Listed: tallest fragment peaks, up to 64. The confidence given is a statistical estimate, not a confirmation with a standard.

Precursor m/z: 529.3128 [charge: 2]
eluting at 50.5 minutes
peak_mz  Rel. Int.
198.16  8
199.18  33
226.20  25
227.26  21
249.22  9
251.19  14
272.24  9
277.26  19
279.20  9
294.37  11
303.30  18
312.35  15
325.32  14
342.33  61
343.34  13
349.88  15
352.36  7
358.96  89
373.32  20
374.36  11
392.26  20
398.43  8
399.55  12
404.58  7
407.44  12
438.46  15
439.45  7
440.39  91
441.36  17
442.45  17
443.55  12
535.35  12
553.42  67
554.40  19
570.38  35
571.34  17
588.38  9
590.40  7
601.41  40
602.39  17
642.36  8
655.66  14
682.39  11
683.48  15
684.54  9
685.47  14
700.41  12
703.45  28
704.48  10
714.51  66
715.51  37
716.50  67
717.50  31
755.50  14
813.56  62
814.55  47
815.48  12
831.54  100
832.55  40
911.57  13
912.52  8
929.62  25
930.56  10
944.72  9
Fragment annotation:
303.30 y2+ +RK
440.39 y3+ +H
553.42 y4+ +L
277.26 y4++
716.50 y5+ +Y
358.96 y5++
831.54 y6+ +D
944.72 y7+ +L
227.26 b2+ +LL
342.33 b3+ +D
755.50 b6+ +YLH
911.57 b7+ +R
199.18 a2+
590.40 a5+
441.36 y3+ M+1
554.40 y4+ M+1
717.50 y5+ M+1
832.55 y6+ M+1
912.52 b7+ M+1
What it could be:
#1 LLDYLHRK [0.99]
PTMs: none; Molecular formula: C49H80N14O12; Calculated mass: 1056.6080 Da; Share of listed intensity explained: 48%; Cleavages seen: 7 of 7; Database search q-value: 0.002; Order taken from the database: none

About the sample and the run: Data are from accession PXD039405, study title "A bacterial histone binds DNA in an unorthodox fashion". Sample conditions: organism: Bdellovibrio bacteriovorus; material: cells; extract: sucrose gradient top fraction (soluble cytosolic proteins); method: LTQ Orbitrap Velos, CID, 120 min stepped gradient. Protease used: trypsin. The technique used to fragment the peptides was CID. Fragment masses are of low resolution, good to about 0.5 m/z.